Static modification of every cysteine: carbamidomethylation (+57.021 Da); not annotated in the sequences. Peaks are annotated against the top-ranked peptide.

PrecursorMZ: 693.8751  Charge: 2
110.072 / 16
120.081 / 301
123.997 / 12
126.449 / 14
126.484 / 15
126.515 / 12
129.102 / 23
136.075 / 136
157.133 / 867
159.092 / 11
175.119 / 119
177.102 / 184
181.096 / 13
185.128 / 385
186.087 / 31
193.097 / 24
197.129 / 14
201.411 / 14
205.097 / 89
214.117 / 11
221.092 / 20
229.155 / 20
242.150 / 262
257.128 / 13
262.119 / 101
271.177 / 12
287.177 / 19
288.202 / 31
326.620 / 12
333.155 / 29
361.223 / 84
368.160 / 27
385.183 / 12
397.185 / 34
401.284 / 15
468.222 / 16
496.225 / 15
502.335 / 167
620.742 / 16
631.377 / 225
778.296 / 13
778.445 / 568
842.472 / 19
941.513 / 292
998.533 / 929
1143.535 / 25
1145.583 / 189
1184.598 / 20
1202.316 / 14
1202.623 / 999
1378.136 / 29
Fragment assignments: 1202.623: y10, 998.533: y8, 157.133: a2, 778.445: y6, 185.128: b2, 120.081: imm(F), 941.513: y7, 242.150: b3, 631.377: y5, 177.102: internal-GF-CO, 502.335: y4, 136.075: imm(Y), 175.119: y1, 262.119: internal-GFG, 205.097: internal-GF, 288.202: y2, 368.160: internal-FGY, 193.097: internal-GY-CO, 221.092: internal-GY, 1184.598: y10-H2O, 401.284: y3, 271.177: y2-NH3
Matches:
* AIGFGYFETLIR: 99%
Modifications: none
Formula: C67H99N15O17
Intensity explained: 89%
Cleavages seen: 10 of 11
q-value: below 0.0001
Protein match: ubiquitinyl hydrolase 1 (SMACR_01285, A0A8S8ZWC0)
Residues: 320-331
Organism: Sordaria macrospora
Order taken from the database: A1-I2

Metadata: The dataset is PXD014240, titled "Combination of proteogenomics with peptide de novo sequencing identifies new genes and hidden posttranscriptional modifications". Biological source: Sordaria macrospora. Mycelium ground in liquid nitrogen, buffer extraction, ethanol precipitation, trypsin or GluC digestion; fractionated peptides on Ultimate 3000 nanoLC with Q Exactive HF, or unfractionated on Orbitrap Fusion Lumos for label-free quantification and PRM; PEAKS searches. The sample: strain: R19027 (wild type); genotype: wild type; genome: PRJNA391581; material: mycelium; time: 7 days; medium: BMM liquid medium; method: trypsin digestion, pH 8. Proteins were subjected to digestion with trypsin.